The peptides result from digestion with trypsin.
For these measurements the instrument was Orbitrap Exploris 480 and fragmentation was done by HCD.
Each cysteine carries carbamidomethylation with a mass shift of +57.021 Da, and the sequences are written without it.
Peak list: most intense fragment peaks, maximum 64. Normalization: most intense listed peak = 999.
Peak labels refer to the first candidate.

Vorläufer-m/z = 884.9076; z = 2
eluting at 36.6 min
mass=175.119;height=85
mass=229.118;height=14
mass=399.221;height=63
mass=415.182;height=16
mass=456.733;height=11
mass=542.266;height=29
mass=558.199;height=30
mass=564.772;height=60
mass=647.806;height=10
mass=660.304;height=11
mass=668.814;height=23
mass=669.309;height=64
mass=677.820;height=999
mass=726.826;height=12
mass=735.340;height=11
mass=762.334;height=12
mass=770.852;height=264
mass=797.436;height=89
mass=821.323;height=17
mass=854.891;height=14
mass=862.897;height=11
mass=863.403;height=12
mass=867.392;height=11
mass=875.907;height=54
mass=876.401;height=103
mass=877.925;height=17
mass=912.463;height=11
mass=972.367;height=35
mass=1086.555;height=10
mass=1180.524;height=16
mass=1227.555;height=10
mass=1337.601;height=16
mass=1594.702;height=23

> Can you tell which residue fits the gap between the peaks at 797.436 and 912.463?
The difference is 115.027, which corresponds to aspartate (D), residue mass 115.027.

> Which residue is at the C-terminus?
Arginine (R)

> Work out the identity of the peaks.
{"y(1)": 175.12, "b(2)": 229.12, "b(4)": 415.18, "y(7)^2": 456.73, "y(4)": 542.27, "int(PESED)": 558.20, "y(9)^2": 564.77, "y(11)-H2O^2": 668.81, "y(11)-NH3^2": 669.31, "y(11)^2": 677.82, "y(12)-NH3^2": 726.83, "y(12)^2": 735.34, "y(13)-NH3^2": 762.33, "y(13)^2": 770.85, "y(6)": 797.44, "parent-H2O^2": 875.91, "parent-NH3^2": 876.40, "y(7)": 912.46, "b(11)": 1227.56, "y(11)-NH3": 1337.60, "b(14)": 1594.70}

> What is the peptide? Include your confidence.
IDADPESEDVRHTER - almost certain